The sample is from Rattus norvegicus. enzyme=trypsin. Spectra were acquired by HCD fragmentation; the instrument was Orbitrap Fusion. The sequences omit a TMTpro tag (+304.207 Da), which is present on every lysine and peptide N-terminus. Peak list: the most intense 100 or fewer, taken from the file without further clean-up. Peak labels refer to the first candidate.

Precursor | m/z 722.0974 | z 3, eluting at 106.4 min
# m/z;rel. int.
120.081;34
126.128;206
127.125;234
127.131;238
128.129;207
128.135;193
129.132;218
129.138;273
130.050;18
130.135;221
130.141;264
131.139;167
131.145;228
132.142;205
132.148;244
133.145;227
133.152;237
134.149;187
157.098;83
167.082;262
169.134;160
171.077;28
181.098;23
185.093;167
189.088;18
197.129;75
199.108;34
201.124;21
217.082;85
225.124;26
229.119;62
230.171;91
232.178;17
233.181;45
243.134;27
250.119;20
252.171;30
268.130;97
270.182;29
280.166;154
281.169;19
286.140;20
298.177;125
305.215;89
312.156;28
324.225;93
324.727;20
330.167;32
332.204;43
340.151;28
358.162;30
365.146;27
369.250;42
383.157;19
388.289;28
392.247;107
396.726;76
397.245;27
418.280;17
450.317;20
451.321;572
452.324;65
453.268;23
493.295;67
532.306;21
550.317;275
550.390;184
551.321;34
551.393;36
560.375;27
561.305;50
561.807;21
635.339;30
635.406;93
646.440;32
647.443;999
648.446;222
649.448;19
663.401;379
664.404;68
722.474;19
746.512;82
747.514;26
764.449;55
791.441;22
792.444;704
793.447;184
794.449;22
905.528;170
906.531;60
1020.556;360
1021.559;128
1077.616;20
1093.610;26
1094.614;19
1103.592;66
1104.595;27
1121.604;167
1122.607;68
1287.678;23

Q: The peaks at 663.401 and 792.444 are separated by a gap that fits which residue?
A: Spacing 129.043 -> glutamate (E), residue mass 129.043.

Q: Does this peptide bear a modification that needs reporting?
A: No, none.

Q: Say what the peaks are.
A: 451.321 -> y1 +K | 550.390 -> y2 +V | 647.443 -> y3 +P | 324.225 -> y3++ | 746.512 -> y4 +V | 392.247 -> b1 +S | 493.295 -> b2 +T | 550.317 -> b3 +G | 663.401 -> b4 +L | 792.444 -> b5 +E | 905.528 -> b6 +L | 1020.556 -> b7 +D | 1121.604 -> b8 +T | 532.306 -> b3-H2O | 1103.592 -> b8-H2O | 1287.678 -> b10-H2O | 635.406 -> a4 | 764.449 -> a5 | 1093.610 -> a8 | 157.098 -> internal-PS-CO | 167.082 -> internal-PS-H2O | 169.134 -> internal-VP-CO | 181.098 -> internal-TP-H2O | 185.093 -> internal-PS | 189.088 -> internal-DT-CO | 197.129 -> internal-VP | 199.108 -> internal-TP | 201.124 -> internal-SL | 217.082 -> internal-DT | 225.124 -> internal-LE-H2O | 229.119 -> internal-LD | 243.134 -> internal-LE | 268.130 -> internal-TPS-H2O | 280.166 -> internal-PSL-H2O | 286.140 -> internal-TPS | 298.177 -> internal-PSL | 312.156 -> internal-LDT-H2O | 330.167 -> internal-LDT | 340.151 -> internal-ELD-H2O | 358.162 -> internal-ELD | 397.245 -> internal-PSLV | 305.215 -> whole tag | 126.128 -> reporter | 127.125 -> reporter | 127.131 -> reporter | 128.129 -> reporter | 128.135 -> reporter | 129.132 -> reporter | 129.138 -> reporter | 130.135 -> reporter | 130.141 -> reporter | 131.139 -> reporter | 131.145 -> reporter | 132.142 -> reporter | 132.148 -> reporter | 133.145 -> reporter | 133.152 -> reporter | 134.149 -> reporter | 281.169 -> internal-PSL-H2O isotope | 324.727 -> y3++ isotope | 452.324 -> y1 isotope | 551.321 -> b3 isotope | 551.393 -> y2 isotope | 648.446 -> y3 isotope | 649.448 -> y3 2nd isotope | 664.404 -> b4 isotope | 747.514 -> y4 isotope | 793.447 -> b5 isotope | 794.449 -> b5 2nd isotope | 906.531 -> b6 isotope | 1021.559 -> b7 isotope | 1094.614 -> a8 isotope | 1104.595 -> b8-H2O isotope | 1122.607 -> b8 isotope

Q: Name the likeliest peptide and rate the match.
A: STGLELDTPSLVPVK
Match probability: 99%

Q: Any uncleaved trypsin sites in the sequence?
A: Missed cleavages: none.